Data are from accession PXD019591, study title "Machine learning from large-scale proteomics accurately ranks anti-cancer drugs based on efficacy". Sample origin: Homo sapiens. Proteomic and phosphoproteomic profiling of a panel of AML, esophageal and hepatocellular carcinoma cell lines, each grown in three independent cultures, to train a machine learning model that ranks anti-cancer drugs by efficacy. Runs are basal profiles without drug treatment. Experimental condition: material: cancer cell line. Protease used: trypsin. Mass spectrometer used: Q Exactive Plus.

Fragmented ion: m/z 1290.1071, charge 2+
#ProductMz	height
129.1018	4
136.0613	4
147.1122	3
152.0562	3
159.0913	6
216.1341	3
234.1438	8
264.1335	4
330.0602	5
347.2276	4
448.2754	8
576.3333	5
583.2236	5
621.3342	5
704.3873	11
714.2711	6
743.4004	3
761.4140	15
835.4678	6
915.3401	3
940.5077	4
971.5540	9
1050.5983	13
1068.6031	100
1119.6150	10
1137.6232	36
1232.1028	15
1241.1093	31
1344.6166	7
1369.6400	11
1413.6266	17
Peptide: GAWGNNMNSGLNKS(ph)PPLGGAQTISK [0.90]
PTMs: phosphorylation on S14
Elemental formula: C106H172N33O38PS
Cleavages seen: 10 of 24
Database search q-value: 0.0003
Source protein: Friend leukemia integration 1 transcription factor (FLI1, Q01543)
Precursor neutral mass: 2578.200 Da
Stretches of unproven order: G1-K13, P16-L17, G19-A20
Annotation:
* 129.10 = y1-H2O
* 147.11 = y1
* 159.09 = Imm-W
* 216.13 = y2-H2O
* 234.14 = y2
* 347.23 = y3
* 448.28 = y4
* 576.33 = y5
* 583.22 = b6-NH3
* 704.39 = y7
* 714.27 = b7-NH3
* 743.40 = y8-H2O
* 761.41 = y8
* 915.34 = b9-NH3
* 971.55 = y10
* 1050.60 = y11-H2O
* 1068.60 = y11
* 1137.62 = y12-H3PO4
* 1241.11 = precursor-H3PO4++
* 1344.62 = b13
* 1413.63 = b14-H3PO4